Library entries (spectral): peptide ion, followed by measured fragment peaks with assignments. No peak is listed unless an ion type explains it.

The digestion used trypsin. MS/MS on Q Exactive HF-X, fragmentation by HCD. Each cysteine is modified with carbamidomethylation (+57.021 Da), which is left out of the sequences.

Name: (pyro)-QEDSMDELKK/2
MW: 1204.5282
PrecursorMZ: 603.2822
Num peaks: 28
102.0566 10 Imm-E
104.0546 61 Imm-M
129.1041 100 y1-H2O
130.0881 54 y1-NH3
147.1147 98 y1
213.0898 17 a2
241.0849 44 b2
257.2008 8 y2-H2O
275.2114 38 y2
334.1110 7 int(DSM)
356.1141 24 b3
358.1666 8 int(DEL)
376.1226 10 int(MDE)
388.2973 19 y3
425.1360 44 b4-H2O
425.7259 40 y7²⁺
443.1466 57 b4
483.2398 27 y8²⁺
517.3407 30 y4
556.1785 16 b5-H2O
574.1921 9 b5
594.2766 17 p-H2O²⁺
632.3692 68 y5
689.2164 12 b6
763.4109 38 y6
818.2610 7 b7
850.4455 25 y7
965.4718 16 y8
ID confidence: very strong